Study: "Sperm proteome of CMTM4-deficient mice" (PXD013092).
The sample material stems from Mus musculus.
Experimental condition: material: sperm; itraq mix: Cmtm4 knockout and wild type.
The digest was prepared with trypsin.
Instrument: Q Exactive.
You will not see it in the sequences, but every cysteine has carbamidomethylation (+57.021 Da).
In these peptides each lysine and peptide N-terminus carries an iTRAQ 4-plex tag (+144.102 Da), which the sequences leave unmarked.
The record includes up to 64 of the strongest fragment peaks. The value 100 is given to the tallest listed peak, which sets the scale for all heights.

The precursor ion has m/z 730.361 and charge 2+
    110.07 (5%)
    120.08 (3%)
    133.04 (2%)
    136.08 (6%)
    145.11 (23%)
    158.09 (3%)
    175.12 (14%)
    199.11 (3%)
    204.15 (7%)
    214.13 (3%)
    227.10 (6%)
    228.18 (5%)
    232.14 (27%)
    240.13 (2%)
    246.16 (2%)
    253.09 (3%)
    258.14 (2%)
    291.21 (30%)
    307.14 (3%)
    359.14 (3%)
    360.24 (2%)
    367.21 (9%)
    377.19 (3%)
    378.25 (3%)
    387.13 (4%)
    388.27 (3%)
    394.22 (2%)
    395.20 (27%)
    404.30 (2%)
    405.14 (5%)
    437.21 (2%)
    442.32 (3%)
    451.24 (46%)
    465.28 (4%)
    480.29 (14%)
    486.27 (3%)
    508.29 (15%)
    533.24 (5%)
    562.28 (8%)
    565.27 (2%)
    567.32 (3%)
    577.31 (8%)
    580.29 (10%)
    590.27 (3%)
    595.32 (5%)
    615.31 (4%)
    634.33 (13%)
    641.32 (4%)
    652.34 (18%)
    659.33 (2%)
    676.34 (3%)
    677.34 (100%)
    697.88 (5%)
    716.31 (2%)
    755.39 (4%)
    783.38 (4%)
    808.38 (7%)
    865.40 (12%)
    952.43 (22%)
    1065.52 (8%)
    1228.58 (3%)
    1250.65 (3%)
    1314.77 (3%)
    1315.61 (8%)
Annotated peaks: 291.21: y1 +K, 451.24: y2 +C, 580.29: y3 +E, 677.34: y4 +P, 808.38: y5 +M, 865.40: y6 +G, 952.43: y7 +S, 1065.52: y8 +L, 1228.58: y9 +Y, 232.14: b1 +S, 395.20: b2 +Y, 508.29: b3 +L, 595.32: b4 +S, 652.34: b5 +G, 783.38: b6 +M, 562.28: y3-H2O, 659.33: y4-H2O, 377.19: b2-H2O, 577.31: b4-H2O, 634.33: b5-H2O, 204.15: a1, 367.21: a2, 480.29: a3, 567.32: a4, 755.39: a6, 199.11: internal-PE-CO, 227.10: internal-PE, 240.13: internal-LSG-H2O, 258.14: internal-LSG, 387.13: internal-PEC, 133.04: imm(C(cam)), 136.08: imm(Y), 145.11: intact tag
Likeliest peptide: SYLSGMPECK
Posterior probability: 99%
Alternatives: none
Modifications: only the fixed ones
Elemental formula: C57[13C]6H102N14[15N]2O19S2
Bonds covered: 9 of 9
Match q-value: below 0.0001
Source protein: AP-2 complex subunit mu (Ap2m1, P84091)
Protein positions: 204-213
Neutral mass: 1458.707 Da
Order not fixed by the main ion series: none